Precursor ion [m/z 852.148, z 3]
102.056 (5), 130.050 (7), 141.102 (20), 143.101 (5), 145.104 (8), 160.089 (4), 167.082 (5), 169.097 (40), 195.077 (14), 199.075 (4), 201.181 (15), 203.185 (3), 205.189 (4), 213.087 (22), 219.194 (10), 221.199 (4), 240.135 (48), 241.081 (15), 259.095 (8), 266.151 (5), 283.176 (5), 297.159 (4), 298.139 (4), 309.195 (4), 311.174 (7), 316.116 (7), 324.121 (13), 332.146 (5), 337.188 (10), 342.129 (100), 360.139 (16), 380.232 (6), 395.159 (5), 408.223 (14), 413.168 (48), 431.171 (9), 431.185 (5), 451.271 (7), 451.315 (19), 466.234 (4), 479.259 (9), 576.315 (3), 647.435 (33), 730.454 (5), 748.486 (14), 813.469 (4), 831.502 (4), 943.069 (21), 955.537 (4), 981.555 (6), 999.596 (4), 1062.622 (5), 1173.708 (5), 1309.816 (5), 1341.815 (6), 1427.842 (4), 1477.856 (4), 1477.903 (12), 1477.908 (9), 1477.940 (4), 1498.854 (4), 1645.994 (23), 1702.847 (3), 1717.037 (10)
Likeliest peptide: (+42.01)-SETAPAAPAAPAPAEK(+304.21)TPVK(+304.21) 99%
Chemical formula: C100[13C]14H188N28[15N]2O35
Share of listed intensity explained: 67%
Cleavages seen: 12 of 19
Taxon: Mus musculus
Labelled peaks: 451.315 [y1], 647.435 [y3], 748.486 [y4], 1309.816 [y6], 1477.908 [y8], 1645.994 [y10], 1717.037 [y11], 943.069 [y13^2+], 1062.622 [y16^2+], 130.050 [b1], 259.095 [b2], 360.139 [b3], 431.171 [b4], 730.454 [y8-18^2+], 241.081 [b2-18], 342.129 [b3-18], 413.168 [b4-18], 102.056 [a1], 332.146 [a3], 141.102 [AP-28 internal], 169.097 [AP internal], 240.135 [APA internal], 298.139 [PAE internal], 408.223 [PAAPA internal], 479.259 [PAAPAA internal]

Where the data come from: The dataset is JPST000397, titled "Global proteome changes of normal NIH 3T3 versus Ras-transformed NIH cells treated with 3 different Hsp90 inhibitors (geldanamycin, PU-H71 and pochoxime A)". Sample organism: Mus musculus. Recorded for this sample: material: cultured fibroblast cells; time: 24 h treatment; medium: DMEM with 10% fetal bovine serum; mixed in run: normal NIH-3T3 and Ras-transformed NIH-3T3 cells treated with vehicle (DMSO), geldanamycin, PU-H71 or pochoxime A. Proteolytic enzyme: trypsin. MS used: TripleTOF 5600.